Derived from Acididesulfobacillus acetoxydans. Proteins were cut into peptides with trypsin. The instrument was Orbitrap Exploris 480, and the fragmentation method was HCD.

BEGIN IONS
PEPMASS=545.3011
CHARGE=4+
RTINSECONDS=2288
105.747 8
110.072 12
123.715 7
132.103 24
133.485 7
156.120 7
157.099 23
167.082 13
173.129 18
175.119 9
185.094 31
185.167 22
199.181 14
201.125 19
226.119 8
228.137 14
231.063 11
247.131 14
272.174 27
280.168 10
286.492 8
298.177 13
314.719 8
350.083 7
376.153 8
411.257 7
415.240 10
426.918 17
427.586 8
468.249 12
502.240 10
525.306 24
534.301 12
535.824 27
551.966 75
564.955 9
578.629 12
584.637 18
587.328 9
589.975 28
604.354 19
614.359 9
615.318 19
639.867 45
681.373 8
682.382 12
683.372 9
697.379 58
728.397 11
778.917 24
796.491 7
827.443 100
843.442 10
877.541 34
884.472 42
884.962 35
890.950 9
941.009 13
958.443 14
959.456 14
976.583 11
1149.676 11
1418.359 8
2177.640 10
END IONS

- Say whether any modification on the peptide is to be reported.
  No reportable modification.

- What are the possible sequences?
  PSIINPYDAHALEEAIRLR
Chance of being right: 0.99

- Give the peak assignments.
  y1	175.12
y5++	314.72
y9++	535.82
y10++	604.35
y11++	639.87
y11+++	426.92
y12++	697.38
y13++	778.92
y14++	827.44
y14+++	551.97
y15++	884.47
y15+++	589.98
y16++	941.01
b2	185.09
b3	298.18
b4	411.26
b5	525.31
b2-H2O	167.08
b3-H2O	280.17
a2	157.10
int(SI-CO)	173.13
int(SI)	201.13
int(IN)	228.14
int(PYD)	376.15
immonium H	110.07

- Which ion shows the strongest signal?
  Peak m/z 827.443 -> y14++: the last 14 residues (PYDAHALEEAIRLR), charge 2+.

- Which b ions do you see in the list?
  b2, b3, b4 and b5.

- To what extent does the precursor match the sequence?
  Calc. m/z 545.2971, error +7.3 ppm.

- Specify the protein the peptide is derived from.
  Electron transfer flavoprotein small subunit (DEACI_2541, A0A8S0WZA0), residues 31 to 49.